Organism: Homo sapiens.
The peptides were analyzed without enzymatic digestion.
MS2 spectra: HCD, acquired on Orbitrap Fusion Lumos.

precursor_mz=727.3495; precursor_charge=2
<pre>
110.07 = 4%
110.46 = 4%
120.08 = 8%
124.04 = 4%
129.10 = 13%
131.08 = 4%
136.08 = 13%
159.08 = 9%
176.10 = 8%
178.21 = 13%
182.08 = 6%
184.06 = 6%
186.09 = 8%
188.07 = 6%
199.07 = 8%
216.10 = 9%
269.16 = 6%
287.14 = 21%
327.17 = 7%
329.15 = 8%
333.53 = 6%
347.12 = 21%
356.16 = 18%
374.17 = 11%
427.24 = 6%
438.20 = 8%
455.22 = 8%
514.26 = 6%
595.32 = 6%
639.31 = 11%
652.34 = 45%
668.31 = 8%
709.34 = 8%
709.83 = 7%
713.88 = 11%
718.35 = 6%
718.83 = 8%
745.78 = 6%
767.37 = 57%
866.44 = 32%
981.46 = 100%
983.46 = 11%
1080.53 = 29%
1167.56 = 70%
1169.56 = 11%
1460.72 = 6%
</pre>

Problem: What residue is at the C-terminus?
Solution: Y = tyrosine.

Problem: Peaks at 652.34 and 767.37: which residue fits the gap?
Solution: Gap 115.03: aspartate (D), residue mass 115.03.

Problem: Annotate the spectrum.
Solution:
- 131.08: a2
- 136.08: imm Y
- 159.08: b2
- 182.08: y1
- 186.09: internal GQ
- 216.10: internal QS
- 287.14: b3
- 329.15: internal VDGG
- 356.16: b4-H2O
- 374.17: b4
- 455.22: b5-H2O
- 595.32: y5
- 639.31: y12-H2O++
- 652.34: y6
- 668.31: y13-NH3++
- 718.35: parent-H2O++
- 718.83: parent-NH3++
- 767.37: y7
- 866.44: y8
- 981.46: y9
- 1080.53: y10
- 1167.56: y11

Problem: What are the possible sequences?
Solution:
#1 TGQSVDVDGGRSLY (0.99)

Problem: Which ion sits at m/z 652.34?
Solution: The signal at m/z 652.34 corresponds to y6, namely the last 6 residues (GGRSLY), charge 1+.